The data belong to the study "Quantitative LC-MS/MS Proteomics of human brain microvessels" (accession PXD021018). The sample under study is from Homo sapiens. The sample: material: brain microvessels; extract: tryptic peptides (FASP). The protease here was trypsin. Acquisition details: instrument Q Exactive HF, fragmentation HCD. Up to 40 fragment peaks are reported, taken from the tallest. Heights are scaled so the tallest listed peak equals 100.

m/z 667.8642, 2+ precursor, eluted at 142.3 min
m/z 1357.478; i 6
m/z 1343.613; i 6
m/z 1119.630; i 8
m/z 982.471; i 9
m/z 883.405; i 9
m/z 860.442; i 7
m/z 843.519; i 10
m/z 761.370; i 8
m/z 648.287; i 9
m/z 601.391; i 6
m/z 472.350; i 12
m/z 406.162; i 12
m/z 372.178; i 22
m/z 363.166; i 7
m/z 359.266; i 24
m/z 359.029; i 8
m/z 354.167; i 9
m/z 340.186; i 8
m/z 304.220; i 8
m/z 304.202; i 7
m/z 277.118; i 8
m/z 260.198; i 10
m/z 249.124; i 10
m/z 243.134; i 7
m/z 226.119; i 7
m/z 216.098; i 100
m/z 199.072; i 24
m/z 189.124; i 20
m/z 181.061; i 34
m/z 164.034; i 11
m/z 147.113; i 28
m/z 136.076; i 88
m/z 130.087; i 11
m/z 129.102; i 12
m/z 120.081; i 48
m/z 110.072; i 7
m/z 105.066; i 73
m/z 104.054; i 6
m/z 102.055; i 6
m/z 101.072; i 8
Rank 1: SQFEELEIVLK (confidence 99%)
PTMs: none; Mass error: +0.7 ppm; Backbone bonds with an ion: 8 of 10; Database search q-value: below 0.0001; Source protein: Kinectin (KTN1, Q86UP2); Residues: 926-936; Species: Homo sapiens; Cleavage: one end was not made by the enzyme; Order not fixed by the main ion series: S1-Q2, E5-L6
Peak annotations: {"216.098": "b2", "120.081": "immonium F", "147.113": "y1", "199.072": "b2-NH3", "359.266": "y3", "372.178": "internal EEL", "129.102": "y1-H2O", "472.350": "y4", "406.162": "internal FEE", "130.087": "y1-NH3", "260.198": "y2", "843.519": "y7", "249.124": "internal FE-CO", "354.167": "internal EEL-H2O", "1119.630": "y9", "277.118": "internal FE", "101.072": "immonium Q", "243.134": "internal EL", "363.166": "b3", "102.055": "immonium E", "601.391": "y5"}